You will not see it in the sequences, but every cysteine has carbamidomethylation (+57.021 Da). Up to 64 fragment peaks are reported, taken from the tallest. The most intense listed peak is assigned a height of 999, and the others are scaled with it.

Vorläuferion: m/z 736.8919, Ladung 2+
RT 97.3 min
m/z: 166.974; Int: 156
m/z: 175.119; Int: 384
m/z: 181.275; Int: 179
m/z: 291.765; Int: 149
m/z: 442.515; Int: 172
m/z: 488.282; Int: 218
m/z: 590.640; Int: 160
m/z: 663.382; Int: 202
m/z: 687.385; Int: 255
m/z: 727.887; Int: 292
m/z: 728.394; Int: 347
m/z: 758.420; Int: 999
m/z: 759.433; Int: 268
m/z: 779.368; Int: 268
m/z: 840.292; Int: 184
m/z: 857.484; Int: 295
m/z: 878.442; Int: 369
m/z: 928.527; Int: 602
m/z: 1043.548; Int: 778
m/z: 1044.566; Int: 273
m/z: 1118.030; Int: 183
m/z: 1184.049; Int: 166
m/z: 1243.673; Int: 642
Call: QTSLDAVAQAVVDR
Assignment confidence: high
PTMs: none; Calculated monoisotopic mass: 1471.7631 Da; Protein match: TGF-beta-activated kinase 1 and MAP3K7-binding protein 1 (TAB1, Q15750); Position in protein: 320-333
Peak assignments:
758.420	y7
1043.548	y10
1243.673	y12
928.527	y9
175.119	y1
728.394	precursor-H2O²⁺+i
857.484	y8
727.887	precursor-H2O²⁺
687.385	y6
488.282	y4

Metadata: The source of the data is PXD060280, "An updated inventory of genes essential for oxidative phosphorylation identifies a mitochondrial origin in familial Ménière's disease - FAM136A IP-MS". organism=Homo sapiens. The protease here was trypsin. Fragmentation by HCD; spectra measured on Orbitrap Exploris 480.